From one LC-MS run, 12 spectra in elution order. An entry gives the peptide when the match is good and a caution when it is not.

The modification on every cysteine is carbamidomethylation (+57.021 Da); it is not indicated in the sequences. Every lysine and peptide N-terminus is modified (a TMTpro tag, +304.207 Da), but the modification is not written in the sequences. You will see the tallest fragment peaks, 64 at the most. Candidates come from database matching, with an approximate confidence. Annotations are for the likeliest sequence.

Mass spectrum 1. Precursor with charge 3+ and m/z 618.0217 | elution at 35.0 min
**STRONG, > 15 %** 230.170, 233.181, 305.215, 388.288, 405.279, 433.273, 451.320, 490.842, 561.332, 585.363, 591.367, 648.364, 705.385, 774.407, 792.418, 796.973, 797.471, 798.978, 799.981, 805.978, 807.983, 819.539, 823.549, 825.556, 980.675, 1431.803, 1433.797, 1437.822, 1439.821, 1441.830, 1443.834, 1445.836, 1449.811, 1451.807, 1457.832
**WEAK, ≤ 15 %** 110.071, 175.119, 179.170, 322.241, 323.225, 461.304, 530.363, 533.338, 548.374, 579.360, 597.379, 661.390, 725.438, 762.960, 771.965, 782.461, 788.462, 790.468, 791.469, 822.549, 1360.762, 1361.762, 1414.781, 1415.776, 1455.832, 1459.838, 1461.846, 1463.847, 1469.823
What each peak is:
451.32: y1 +K
980.68: y3 +PK
490.84: y3²⁺
433.27: b1 +Q
561.33: b2 +Q
648.36: b3 +S
705.39: b4 +G
597.38: y6-H3PO4²⁺
774.41: b5-H3PO4
405.28: a1
533.34: a2
585.36: prec-H3PO4³⁺
305.22: intact tag
Assignment: QQSGS(ph)PKK (high)

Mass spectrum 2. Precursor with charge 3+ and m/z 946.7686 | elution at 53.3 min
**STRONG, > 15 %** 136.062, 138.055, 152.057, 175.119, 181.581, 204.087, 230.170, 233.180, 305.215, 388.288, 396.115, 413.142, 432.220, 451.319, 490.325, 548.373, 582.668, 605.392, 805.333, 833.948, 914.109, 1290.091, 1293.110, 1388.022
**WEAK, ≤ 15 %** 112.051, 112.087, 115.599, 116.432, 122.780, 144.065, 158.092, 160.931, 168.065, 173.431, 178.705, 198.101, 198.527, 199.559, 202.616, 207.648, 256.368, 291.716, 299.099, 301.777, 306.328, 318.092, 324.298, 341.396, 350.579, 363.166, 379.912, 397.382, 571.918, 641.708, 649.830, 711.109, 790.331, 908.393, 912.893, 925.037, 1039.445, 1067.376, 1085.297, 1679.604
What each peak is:
175.12: y1 +R
432.22: y4 +GAE
805.33: y7 +EED
490.33: b3²⁺ +KLE
833.95: b12²⁺
158.09: y1-NH3
914.11: prec-H3PO4³⁺
112.09: imm. R-NH3
305.22: intact tag
Assignment: KLESGGGGEGGEGT(ph)EEEDGAER (low)

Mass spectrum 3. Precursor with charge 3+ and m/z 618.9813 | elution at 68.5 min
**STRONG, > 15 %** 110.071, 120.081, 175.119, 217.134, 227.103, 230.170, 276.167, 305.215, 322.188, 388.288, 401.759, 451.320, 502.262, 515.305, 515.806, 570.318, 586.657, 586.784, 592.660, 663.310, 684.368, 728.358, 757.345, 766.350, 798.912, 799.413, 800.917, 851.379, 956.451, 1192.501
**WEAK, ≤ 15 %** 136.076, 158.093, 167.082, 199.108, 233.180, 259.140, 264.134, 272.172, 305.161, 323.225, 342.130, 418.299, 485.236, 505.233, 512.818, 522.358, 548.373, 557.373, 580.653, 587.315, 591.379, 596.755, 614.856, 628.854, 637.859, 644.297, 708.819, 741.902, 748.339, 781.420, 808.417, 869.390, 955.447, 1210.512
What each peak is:
175.12: y1 +R
276.17: y2 +T
502.26: y4 +PE
728.36: y6 +PE
418.30: b1 +L
401.76: b4²⁺ +RLD
158.09: y1-NH3
259.14: y2-NH3
485.24: y4-NH3
955.45: y9-H3PO4
557.37: b2-NH3
515.31: b7-H3PO4²⁺
305.22: intact tag
515.81: b7-H3PO4²⁺ 13C
Assignment: LRLDTGS(ph)PEPETR (fairly high) / LRLDT(ph)GSPEPETR (very low)
The doubt is over which residue is modified.

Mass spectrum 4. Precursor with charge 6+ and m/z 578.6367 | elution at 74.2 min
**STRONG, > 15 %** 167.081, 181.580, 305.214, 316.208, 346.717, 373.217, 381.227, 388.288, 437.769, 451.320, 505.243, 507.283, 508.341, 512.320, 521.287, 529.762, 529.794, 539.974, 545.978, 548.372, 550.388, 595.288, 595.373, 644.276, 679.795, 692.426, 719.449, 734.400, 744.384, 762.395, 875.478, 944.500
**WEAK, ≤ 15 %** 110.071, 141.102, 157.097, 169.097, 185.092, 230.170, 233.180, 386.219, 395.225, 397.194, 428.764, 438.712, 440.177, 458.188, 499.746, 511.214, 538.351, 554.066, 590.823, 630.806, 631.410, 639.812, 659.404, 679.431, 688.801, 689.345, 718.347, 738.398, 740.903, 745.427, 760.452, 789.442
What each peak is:
451.32: y1 +K
550.39: y2 +V
679.43: y3 +E
719.45: y7²⁺
512.32: y8³⁺ +P
688.80: b9²⁺
745.43: b4-H3PO4
373.22: b4-H3PO4²⁺
505.24: b6-H3PO4²⁺
644.28: b8-H2O²⁺
639.81: b9-H3PO4²⁺
679.80: b9-H2O²⁺
689.35: b10-H3PO4²⁺
458.19: internal PASDS
631.41: internal PTK
305.21: intact tag
Assignment: RSS(ph)QPS(ph)PTAVPASDSPPTKQEVK (low) / RS(ph)SQPS(ph)PTAVPASDSPPTKQEVK (low)
The doubt is over which residue is modified.

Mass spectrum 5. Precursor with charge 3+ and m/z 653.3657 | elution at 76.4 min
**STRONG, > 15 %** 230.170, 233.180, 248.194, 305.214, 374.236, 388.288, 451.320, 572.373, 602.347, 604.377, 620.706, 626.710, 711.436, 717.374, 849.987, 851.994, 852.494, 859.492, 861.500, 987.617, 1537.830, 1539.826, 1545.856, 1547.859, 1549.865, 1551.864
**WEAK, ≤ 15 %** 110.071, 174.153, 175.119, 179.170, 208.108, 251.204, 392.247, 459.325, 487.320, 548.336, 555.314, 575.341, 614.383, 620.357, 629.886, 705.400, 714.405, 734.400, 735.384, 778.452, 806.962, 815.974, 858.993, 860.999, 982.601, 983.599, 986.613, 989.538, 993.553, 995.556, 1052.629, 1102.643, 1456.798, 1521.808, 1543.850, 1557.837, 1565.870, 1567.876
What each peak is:
451.32: y1 +K
614.38: y2 +Y
711.44: y3 +P
572.37: y4²⁺ +K
629.89: y5²⁺ +D
487.32: b2-H3PO4
602.35: b3-H3PO4
717.37: b4-H3PO4
575.34: b5-H3PO4²⁺
705.40: b7-H3PO4²⁺
620.71: prec-H3PO4³⁺
305.21: intact tag
Assignment: S(ph)LDDKPYK (high)

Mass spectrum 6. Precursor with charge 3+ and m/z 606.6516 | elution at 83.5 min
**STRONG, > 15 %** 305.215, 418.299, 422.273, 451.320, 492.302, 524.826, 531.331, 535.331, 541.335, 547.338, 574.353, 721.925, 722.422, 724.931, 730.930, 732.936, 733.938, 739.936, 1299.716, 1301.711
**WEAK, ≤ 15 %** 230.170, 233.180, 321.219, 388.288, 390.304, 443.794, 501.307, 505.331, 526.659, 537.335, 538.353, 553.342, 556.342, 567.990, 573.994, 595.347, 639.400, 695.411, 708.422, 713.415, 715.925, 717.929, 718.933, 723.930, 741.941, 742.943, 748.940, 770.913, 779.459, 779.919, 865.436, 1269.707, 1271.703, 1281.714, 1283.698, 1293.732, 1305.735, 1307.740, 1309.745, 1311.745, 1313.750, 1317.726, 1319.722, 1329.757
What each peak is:
451.32: y1 +K
538.35: y2 +S
639.40: y3 +T
418.30: b1 +L
505.33: b2 +S
708.42: y4-H3PO4
779.46: y5-H3PO4
524.83: y7-H3PO4²⁺
574.35: b3-H3PO4
422.27: b5-H3PO4²⁺
390.30: a1
573.99: prec-H3PO4³⁺
305.22: intact tag
Assignment: LSS(ph)LRAS(ph)TSK (medium) / LSS(ph)LRAST(ph)SK (very low)
The doubt is over which residue is modified.

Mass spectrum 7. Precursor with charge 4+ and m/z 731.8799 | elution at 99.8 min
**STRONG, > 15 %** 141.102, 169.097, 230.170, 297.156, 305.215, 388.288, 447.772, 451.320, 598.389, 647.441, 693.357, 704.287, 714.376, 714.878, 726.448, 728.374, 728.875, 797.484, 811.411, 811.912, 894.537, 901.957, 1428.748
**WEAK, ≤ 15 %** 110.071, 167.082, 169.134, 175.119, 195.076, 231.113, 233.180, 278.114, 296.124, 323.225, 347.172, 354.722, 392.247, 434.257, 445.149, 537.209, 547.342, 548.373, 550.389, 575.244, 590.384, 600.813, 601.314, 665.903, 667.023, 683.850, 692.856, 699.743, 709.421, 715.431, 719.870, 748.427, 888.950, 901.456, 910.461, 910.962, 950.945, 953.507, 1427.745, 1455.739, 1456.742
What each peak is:
451.32: y1 +K
598.39: y2 +F
726.45: y3 +Q
797.48: y4 +A
894.54: y5 +P
447.77: y5²⁺
434.26: b1 +E
748.43: b4 +ASR
600.81: b8²⁺
692.86: b10²⁺ +PS
1455.74: b11 +A
728.37: b11²⁺
709.42: y3-NH3
683.85: b10-H2O²⁺
811.41: b13-H3PO4²⁺
910.46: b15-H3PO4²⁺
950.95: b15-NH3²⁺
1427.75: a11
297.16: internal PAQ
347.17: internal AQF
305.22: intact tag
601.31: b8²⁺ 13C
693.36: b10²⁺ 13C
728.88: b11²⁺ 13C
811.91: b13-H3PO4²⁺ 13C
910.96: b15-H3PO4²⁺ 13C
1428.75: a11 13C
1456.74: b11 13C
Assignment: EASRPPEEPSAPS(ph)PTLPAQFK (high)

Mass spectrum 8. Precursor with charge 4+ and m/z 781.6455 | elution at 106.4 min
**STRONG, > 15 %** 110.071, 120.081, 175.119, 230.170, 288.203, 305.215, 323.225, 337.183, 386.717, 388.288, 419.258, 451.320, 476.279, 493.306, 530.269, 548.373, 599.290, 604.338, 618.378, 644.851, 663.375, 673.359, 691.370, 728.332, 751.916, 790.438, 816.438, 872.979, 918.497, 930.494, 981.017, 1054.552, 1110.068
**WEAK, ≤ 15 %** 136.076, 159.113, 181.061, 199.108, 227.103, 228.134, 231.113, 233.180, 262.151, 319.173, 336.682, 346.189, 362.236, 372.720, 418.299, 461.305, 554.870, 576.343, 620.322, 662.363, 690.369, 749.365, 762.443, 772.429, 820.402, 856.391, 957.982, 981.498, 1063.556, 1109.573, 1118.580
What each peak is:
175.12: y1 +R
262.15: y2 +S
319.17: y3 +G
530.27: y5 +PN
362.24: b1 +G
419.26: b2 +G
476.28: b3 +G
604.34: b4 +Q
691.37: b5 +S
790.44: b6 +V
918.50: b7 +Q
599.29: y6-H3PO4
728.33: y7-H3PO4
856.39: y8-H3PO4
644.85: y9-H3PO4²⁺
751.92: y11-H3PO4²⁺
816.44: y12-H3PO4²⁺
872.98: y13-H3PO4²⁺
930.49: y14-H3PO4²⁺
981.02: y15-H3PO4²⁺
1054.55: y16-H3PO4²⁺
1118.58: y17-H3PO4²⁺
673.36: b5-H2O
772.43: b6-H2O
576.34: a4
663.38: a5
762.44: a6
228.13: internal VQ
120.08: imm. F
305.22: intact tag
Assignment: GGGQSVQFTDIETLKQES(ph)PNGSR (high)

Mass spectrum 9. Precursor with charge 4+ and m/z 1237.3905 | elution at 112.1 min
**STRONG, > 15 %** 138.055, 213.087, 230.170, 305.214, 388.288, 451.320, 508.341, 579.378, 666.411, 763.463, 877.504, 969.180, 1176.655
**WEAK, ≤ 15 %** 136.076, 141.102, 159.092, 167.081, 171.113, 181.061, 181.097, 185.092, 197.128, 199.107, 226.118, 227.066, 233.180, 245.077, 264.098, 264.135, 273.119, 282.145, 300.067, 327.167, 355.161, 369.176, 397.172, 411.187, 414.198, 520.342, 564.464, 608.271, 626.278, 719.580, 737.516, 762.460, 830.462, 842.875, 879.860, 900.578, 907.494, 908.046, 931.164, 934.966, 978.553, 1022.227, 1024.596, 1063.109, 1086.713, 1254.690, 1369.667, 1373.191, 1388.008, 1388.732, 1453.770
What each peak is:
451.32: y1 +K
508.34: y2 +G
579.38: y3 +A
666.41: y4 +S
763.46: y5 +P
877.50: y6 +N
978.55: y7 +T
1176.66: y9 +PT
1388.73: y11 +PD
737.52: b1 +K
900.58: b2 +Y
1024.60: b9²⁺
167.08: internal PS-H2O
171.11: internal AV
181.10: internal PT-H2O
185.09: internal PS
199.11: internal PT
213.09: internal PD
273.12: internal SGQ
411.19: internal PDPT
414.20: internal PTTN
626.28: internal PDPTTN
136.08: imm. Y
305.21: intact tag
Assignment: KYTLENKEEGSLS(ph)DTEADAVSGQLPDPTTNPSAGK (very low) / KYTLENKEEGS(ph)LSDTEADAVSGQLPDPTTNPSAGK (very low) / KYTLENKEEGSLSDTEADAVS(ph)GQLPDPTTNPSAGK (very low) / KYTLENKEEGSLSDT(ph)EADAVSGQLPDPTTNPSAGK (very low)
The doubt is over which residue is modified.

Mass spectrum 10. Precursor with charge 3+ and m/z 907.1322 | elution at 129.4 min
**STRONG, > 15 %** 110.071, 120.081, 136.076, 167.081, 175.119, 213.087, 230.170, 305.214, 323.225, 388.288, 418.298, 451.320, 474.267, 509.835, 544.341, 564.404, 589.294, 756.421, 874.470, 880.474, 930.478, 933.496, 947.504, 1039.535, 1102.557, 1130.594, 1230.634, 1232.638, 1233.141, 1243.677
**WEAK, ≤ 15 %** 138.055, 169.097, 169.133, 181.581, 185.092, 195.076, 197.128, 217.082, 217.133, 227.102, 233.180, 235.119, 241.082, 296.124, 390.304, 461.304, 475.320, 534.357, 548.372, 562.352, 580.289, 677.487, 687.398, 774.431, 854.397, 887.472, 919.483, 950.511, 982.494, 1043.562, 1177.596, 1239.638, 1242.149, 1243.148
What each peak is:
175.12: y1 +R
474.27: y4 +PTT
947.50: y8
687.40: y12²⁺
933.50: y17²⁺
1039.54: y19²⁺ +PD
418.30: b1 +L
475.32: b2 +G
854.40: b5 +S(ph)PD
930.48: y8-NH3
1043.56: y9-NH3
1130.59: y10-NH3
1243.68: y11-NH3
982.49: y18-NH3²⁺
1102.56: y21-H3PO4²⁺
544.34: b3-H3PO4
756.42: b5-H3PO4
919.48: b6-H3PO4
390.30: a1
874.47: prec-H3PO4³⁺
185.09: internal PD-CO
213.09: internal PD
136.08: imm. Y
305.21: intact tag
Assignment: LGS(ph)PDYGNSALLSLPGYRPTTR (fairly high)

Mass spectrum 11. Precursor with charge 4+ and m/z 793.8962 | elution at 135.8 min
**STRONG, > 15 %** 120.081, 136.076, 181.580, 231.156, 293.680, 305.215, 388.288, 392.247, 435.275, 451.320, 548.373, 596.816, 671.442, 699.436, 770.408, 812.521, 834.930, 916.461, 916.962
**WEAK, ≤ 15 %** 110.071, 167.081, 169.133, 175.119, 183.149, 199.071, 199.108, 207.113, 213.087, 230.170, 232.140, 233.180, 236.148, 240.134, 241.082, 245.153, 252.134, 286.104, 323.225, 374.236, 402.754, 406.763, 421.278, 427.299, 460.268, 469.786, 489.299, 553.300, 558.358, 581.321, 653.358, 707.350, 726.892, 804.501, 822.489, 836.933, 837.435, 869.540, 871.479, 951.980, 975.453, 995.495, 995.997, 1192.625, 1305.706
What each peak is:
175.12: y1 +R
232.14: y2 +G
392.25: b1 +S
489.30: b2 +P
699.44: b4 +PL
812.52: b5 +I
869.54: b6 +G
804.50: y5-H3PO4
402.75: y5-H3PO4²⁺
460.27: y6-H3PO4²⁺
553.30: y8-H3PO4²⁺
1192.63: y9-H3PO4
596.82: y9-H3PO4²⁺
1305.71: y10-H3PO4
653.36: y10-H3PO4²⁺
726.89: y11-H3PO4²⁺
770.41: y12-H3PO4²⁺
834.93: y13-H3PO4²⁺
916.46: y14-H3PO4²⁺
951.98: y15-H3PO4²⁺
995.50: y16-H3PO4²⁺
558.36: a3
671.44: a4
421.28: internal PPLI
120.08: imm. F
136.08: imm. Y
305.22: intact tag
916.96: y14-H3PO4²⁺ 13C
996.00: y16-H3PO4²⁺ 13C
Assignment: SPPLIGSESAYESFLSADDKAS(ph)GR (high)

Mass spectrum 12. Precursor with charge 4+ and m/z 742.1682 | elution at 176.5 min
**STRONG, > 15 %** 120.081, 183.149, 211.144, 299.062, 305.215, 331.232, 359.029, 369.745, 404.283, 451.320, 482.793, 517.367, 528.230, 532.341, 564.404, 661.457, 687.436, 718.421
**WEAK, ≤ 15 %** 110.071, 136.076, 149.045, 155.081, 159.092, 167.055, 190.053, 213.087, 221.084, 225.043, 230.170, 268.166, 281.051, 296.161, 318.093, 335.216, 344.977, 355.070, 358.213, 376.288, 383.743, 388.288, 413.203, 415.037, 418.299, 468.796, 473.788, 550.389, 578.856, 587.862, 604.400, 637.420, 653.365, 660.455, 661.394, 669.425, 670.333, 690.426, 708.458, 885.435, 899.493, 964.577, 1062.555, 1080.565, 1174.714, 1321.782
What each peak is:
451.32: y1 +K
564.40: y2 +I
661.46: y3 +P
331.23: y3²⁺
404.28: b1 +V
517.37: b2 +I
604.40: b3 +S
1080.57: b7
687.44: b4-H3PO4
1062.56: b7-H2O
376.29: a1
296.16: internal PPT
318.09: internal SDD
358.21: internal PIF
413.20: internal PISD
528.23: internal PISDD
653.37: internal PPTPIF
120.08: imm. F
305.22: intact tag
Assignment: VIST(ph)PPTPIFPISDDVGAIPIK (fairly high)

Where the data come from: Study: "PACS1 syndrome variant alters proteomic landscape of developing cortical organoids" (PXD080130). Sample: Homo sapiens. Conditions of this sample: material: cortical organoids. Proteolytic enzyme: trypsin. The fragmentation method was HCD, and the measurements were made on Orbitrap Fusion Lumos.